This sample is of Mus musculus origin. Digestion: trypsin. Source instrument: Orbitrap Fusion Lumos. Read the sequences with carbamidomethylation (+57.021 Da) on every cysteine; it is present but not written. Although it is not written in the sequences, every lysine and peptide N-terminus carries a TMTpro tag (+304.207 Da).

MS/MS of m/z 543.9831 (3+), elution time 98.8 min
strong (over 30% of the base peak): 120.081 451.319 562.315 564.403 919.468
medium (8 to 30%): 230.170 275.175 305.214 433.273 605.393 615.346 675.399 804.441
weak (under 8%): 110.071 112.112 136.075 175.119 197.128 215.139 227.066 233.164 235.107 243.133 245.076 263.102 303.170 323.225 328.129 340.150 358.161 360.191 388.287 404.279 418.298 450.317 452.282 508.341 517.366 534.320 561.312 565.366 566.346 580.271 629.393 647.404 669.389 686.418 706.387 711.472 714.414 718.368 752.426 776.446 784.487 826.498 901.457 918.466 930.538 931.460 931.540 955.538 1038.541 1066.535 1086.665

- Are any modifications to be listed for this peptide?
  No modification to report.

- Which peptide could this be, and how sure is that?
  * QELEDFLK (99%)

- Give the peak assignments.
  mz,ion
451.319,y1
562.315,b2
919.468,b5
120.081,immonium F
564.403,y2
675.399,b3
433.273,b1
305.214,intact tag
804.441,b4
235.107,internal DF-CO
1066.535,b6
711.472,y3
534.320,a2
826.498,y4
647.404,a3
227.066,internal ED-H2O
245.076,internal ED
1038.541,a6
358.161,internal LED
243.133,internal EL
340.150,internal LED-H2O
215.139,internal EL-CO
776.446,a4
901.457,b5-H2O
263.102,internal DF
955.538,y5

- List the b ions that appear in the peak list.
  b1, b2, b3, b4, b5 and b6.

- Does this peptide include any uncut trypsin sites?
  No, none.

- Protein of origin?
  Rab GTPase-binding effector protein 1 (Rabep1, O35551), residues 579 to 586.